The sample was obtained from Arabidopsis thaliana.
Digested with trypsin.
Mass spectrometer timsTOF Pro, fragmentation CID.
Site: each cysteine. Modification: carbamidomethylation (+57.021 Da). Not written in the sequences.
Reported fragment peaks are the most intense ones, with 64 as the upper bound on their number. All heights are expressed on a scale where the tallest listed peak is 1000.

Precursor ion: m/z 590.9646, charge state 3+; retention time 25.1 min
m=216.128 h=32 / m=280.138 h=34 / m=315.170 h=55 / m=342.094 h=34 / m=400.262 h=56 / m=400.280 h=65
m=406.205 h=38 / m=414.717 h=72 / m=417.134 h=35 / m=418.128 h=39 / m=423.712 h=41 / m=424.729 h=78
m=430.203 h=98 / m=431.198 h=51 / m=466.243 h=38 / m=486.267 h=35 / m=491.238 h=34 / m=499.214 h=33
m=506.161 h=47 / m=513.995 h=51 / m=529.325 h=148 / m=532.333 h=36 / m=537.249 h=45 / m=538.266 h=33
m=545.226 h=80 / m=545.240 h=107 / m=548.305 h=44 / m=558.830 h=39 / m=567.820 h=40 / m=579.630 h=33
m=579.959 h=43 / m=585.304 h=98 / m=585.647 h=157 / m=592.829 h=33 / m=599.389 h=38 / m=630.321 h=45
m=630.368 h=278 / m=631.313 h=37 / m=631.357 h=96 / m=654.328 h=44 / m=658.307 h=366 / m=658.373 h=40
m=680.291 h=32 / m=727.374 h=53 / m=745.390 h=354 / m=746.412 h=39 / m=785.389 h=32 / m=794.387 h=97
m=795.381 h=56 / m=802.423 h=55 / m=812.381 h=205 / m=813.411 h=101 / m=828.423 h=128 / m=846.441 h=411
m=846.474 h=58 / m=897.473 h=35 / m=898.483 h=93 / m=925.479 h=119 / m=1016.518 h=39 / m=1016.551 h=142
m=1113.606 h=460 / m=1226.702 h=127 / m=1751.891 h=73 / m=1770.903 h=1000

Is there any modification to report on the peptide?
Yes: deamidation on N4.

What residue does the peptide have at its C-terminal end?
Residue: arginine (R).

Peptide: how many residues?
16 residues in total.

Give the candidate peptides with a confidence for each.
KGEN[Deamidated]DLPGLTDTEKPR 98%

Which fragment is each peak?
- 315.170: b3
- 400.262: y3
- 414.717: y7-H2O(2+)
- 423.712: y7(2+)
- 430.203: b4
- 529.325: y4
- 545.226: b5
- 548.305: y10-H2O(2+)
- 585.304: prec-NH3(3+)
- 630.321: a6
- 630.368: y5
- 658.307: b6
- 727.374: y6-H2O
- 745.390: y6
- 794.387: b8-H2O
- 812.381: b8
- 813.411: y15-NH3(2+)
- 828.423: y7-H2O
- 846.441: y7
- 897.473: a9
- 925.479: b9
- 1016.551: y9
- 1113.606: y10
- 1226.702: y11
- 1770.903: prec

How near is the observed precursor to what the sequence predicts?
The computed m/z is 590.9671; the error is therefore -4.3 ppm.

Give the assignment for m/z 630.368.
m/z 630.368: y5, the last 5 residues (TEKPR), charge 1+.

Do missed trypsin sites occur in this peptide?
Count: 1. Location: after K1.

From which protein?
Small ribosomal subunit protein eS6z (RPS6A, O48549), residues 118 to 133 (not unique: other genes encoding it, 2).